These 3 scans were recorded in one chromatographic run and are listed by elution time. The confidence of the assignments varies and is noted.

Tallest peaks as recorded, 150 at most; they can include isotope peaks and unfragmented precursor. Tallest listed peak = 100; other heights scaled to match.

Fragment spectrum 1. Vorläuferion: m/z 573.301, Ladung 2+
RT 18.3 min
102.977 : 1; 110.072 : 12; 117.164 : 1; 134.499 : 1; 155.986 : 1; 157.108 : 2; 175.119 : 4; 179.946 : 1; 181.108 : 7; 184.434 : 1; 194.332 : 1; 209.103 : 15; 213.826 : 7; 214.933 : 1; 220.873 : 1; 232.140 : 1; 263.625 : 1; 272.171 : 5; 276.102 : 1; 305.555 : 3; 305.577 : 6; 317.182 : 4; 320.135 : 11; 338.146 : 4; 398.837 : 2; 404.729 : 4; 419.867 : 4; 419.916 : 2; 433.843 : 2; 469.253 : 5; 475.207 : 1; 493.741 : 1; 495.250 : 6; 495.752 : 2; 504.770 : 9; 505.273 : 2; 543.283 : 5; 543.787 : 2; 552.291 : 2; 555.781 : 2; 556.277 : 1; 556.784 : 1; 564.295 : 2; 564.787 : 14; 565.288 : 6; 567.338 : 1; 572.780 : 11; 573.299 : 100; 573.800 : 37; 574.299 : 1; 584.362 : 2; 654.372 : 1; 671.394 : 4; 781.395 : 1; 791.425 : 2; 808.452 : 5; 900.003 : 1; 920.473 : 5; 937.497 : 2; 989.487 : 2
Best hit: HAEHSVGRPR - almost certain, 99%
PTMs: none
Theoretical neutral mass: 1144.5850 Da
Backbone bonds with an ion: 7 of 9
Cleavage: one end was not made by the enzyme
Order not fixed by the main ion series: V6-R8
Ion assignments: 110.072 imm H, 157.108 y1-H2O, 175.119 y1, 181.108 a2, 209.103 b2, 272.171 y2, 320.135 b3-H2O, 338.146 b3, 404.729 y7 2+, 469.253 y8 2+, 475.207 b4, 504.770 y9 2+, 505.273 y9 2+ isotope, 564.295 precursor-H2O 2+, 564.787 precursor-NH3 2+, 565.288 precursor-NH3 2+ isotope, 567.338 y5-NH3, 573.299 precursor 2+, 573.800 precursor 2+ isotope, 574.299 precursor 2+ 2nd isotope, 584.362 y5, 654.372 y6-NH3, 671.394 y6, 791.425 y7-NH3, 808.452 y7, 920.473 y8-NH3, 937.497 y8

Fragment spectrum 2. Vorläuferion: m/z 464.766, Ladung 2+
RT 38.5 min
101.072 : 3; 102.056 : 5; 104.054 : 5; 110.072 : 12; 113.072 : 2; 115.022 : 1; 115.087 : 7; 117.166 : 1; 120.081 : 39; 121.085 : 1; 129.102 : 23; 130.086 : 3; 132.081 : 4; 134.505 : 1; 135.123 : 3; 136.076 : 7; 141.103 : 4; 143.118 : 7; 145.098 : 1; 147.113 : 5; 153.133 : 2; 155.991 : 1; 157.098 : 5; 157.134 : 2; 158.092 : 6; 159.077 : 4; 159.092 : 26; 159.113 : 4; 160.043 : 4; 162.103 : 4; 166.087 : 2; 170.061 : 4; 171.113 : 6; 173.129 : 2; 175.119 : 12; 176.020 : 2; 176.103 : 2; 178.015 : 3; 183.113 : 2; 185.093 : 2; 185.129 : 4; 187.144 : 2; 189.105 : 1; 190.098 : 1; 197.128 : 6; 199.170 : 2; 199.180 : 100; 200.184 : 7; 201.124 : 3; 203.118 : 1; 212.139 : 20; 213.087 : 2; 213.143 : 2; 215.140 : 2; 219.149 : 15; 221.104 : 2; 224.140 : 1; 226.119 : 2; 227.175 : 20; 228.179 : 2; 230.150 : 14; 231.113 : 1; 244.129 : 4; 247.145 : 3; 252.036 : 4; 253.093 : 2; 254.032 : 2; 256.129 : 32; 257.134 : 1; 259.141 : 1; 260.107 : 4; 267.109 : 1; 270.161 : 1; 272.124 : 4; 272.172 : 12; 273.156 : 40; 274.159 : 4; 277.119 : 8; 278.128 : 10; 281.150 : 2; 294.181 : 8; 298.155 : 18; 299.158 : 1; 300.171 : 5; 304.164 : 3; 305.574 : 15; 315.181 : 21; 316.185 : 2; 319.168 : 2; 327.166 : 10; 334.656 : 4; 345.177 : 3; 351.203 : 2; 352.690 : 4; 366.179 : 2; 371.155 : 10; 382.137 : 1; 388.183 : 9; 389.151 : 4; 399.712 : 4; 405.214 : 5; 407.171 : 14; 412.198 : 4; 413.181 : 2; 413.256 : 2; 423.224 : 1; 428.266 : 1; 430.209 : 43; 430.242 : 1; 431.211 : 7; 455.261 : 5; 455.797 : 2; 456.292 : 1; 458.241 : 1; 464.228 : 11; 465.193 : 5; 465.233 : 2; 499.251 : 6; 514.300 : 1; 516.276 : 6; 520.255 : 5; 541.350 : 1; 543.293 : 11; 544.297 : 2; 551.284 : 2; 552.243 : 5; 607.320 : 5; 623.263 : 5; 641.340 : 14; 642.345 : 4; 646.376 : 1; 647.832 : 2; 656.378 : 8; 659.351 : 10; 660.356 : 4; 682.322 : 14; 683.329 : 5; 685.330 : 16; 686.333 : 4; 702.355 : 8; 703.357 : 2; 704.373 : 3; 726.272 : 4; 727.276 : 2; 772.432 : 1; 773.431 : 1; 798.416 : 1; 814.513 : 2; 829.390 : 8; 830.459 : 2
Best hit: LLWKDPR(cit) - more likely than not, 80% / none of these - less likely, 20%
Ion assignments: 158.092 y1-H2O, 159.077 y1-NH3, 159.092 imm W, 176.103 y1, 199.180 a2, 200.184 a2 isotope, 227.175 b2, 228.179 b2 isotope, 256.129 y2-NH3, 257.134 y2-NH3 isotope, 273.156 y2, 274.159 y2 isotope, 371.155 y3-NH3, 388.183 y3, 399.712 y6-NH3 2+, 413.256 b3, 428.266 int. LWK, 430.209 int. WKD, 431.211 int. WKD isotope, 499.251 y4-NH3, 516.276 y4, 541.350 b4, 543.293 int. LWKD, 544.297 int. LWKD isotope, 656.378 b5, 685.330 y5-NH3, 686.333 y5-NH3 isotope, 702.355 y5, 703.357 y5 isotope, 798.416 y6-NH3

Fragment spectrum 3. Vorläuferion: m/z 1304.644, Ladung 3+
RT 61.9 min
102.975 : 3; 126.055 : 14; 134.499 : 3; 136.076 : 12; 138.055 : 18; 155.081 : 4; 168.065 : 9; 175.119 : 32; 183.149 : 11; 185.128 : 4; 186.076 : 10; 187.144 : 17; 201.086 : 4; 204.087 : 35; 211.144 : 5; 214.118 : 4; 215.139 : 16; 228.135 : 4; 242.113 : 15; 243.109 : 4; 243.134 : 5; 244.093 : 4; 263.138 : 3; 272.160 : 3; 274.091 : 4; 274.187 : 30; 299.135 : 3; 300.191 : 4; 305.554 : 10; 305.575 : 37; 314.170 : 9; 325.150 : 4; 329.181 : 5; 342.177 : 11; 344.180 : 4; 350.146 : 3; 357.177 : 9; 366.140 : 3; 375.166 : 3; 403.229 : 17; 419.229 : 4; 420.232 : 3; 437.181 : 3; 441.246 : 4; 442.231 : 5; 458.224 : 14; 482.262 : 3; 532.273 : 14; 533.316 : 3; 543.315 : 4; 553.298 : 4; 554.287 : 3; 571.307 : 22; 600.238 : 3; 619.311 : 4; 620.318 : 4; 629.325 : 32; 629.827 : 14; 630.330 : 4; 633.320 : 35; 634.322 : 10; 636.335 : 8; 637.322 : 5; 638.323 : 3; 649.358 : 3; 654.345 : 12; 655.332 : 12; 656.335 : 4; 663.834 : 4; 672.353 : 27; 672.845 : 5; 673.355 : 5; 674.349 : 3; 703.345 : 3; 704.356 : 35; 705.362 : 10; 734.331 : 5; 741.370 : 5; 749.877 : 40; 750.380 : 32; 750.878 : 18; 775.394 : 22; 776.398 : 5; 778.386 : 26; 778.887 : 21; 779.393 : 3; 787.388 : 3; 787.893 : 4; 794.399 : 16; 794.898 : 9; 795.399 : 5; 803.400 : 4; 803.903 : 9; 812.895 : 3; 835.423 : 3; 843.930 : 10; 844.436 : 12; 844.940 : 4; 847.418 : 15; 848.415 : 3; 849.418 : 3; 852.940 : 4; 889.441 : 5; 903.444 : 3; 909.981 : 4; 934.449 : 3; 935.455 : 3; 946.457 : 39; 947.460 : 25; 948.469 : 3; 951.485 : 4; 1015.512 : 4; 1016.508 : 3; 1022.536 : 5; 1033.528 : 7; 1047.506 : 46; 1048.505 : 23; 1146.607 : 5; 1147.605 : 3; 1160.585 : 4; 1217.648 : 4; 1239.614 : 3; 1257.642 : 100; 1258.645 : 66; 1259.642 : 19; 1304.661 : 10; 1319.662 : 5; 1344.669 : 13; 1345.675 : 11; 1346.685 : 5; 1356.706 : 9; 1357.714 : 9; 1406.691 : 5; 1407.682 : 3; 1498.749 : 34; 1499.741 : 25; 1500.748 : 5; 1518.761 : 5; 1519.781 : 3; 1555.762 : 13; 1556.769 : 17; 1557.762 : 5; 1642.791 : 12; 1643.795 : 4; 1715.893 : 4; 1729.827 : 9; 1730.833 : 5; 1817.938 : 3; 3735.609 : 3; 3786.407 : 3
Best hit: TLENLTPDTKYEISVIAEYSSGPGSPLTGNAATEEVR as its M+2 isotope - almost certain, 99%
PTMs: none
Theoretical neutral mass: 3908.9167 Da
Backbone bonds with an ion: 27 of 36
Order not fixed by the main ion series: T1-L2, P7-E12, A17-Y19, P23-G24
Ion assignments: 136.076 imm Y, 155.081 int. GP, 175.119 y1, 183.149 int. PL-CO, 185.128 int. IA, 187.144 a2, 201.086 int. AE, 211.144 int. PL, 215.139 b2, 228.135 int. NL, 242.113 int. SGP, 243.109 int. GNA, 243.134 int. LE, 244.093 int. EN, 272.160 int. LTG, 274.187 y2, 299.135 int. SGPG, 300.191 int. ISV, 314.170 int. IAE, 329.181 int. NLT, 344.180 b3, 357.177 int. LEN, 403.229 y3, 442.231 int. PDTK, 458.224 b4, 532.273 y4, 543.315 a5, 553.298 b5-H2O, 554.287 b5-NH3, 571.307 b5, 629.325 y12 2+, 629.827 y12 2+ isotope, 630.330 y12 2+ 2nd isotope, 633.320 y5, 634.322 y5 isotope, 654.345 b6-H2O, 655.332 b6-NH3, 656.335 b6-NH3 isotope, 663.834 y13-H2O 2+, 672.353 b6, 672.845 y13 2+, 673.355 b6 isotope, 703.345 b12 2+, 704.356 y6, 705.362 y6 isotope, 734.331 int. PDTKYE, 741.370 y15-NH3 2+, 749.877 y15 2+, 750.380 y15 2+ isotope, 750.878 y15 2+ 2nd isotope, 775.394 y7, 776.398 y7 isotope, 778.386 y16 2+, 778.887 y16 2+ isotope, 779.393 y16 2+ 2nd isotope, 794.399 b14-H2O 2+, 794.898 b14-H2O 2+ isotope, 795.399 b14-H2O 2+ 2nd isotope, 803.400 b14 2+, 803.903 b14 2+ isotope, 812.895 y17-H2O 2+, 843.930 b15-H2O 2+, 844.436 b15-H2O 2+ isotope, 844.940 b15-H2O 2+ 2nd isotope, 852.940 b15 2+, 889.441 y8, 946.457 y9, 947.460 y9 isotope, 948.469 y9 2nd isotope, 1047.506 y10, 1048.505 y10 isotope, 1160.585 y11, 1257.642 y12, 1258.645 y12 isotope, 1259.642 y12 2nd isotope, 1344.669 y13, 1345.675 y13 isotope, 1346.685 y13 2nd isotope, 1498.749 y15, 1499.741 y15 isotope, 1500.748 y15 2nd isotope, 1518.761 b13, 1555.762 y16, 1556.769 y16 isotope, 1557.762 y16 2nd isotope, 1642.791 y17, 1643.795 y17 isotope, 1729.827 y18, 1730.833 y18 isotope, 1817.938 b16

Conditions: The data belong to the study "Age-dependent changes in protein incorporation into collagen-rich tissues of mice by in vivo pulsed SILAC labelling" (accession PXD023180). This sample is of Mus musculus origin. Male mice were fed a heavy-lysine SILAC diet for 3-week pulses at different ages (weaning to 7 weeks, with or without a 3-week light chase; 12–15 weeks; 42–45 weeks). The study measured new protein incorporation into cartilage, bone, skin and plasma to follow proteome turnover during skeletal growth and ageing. Conditions of this sample: treatment: pulsed SILAC heavy lysine diet. The peptides come from proteins digested with trypsin. Fragmentation by HCD.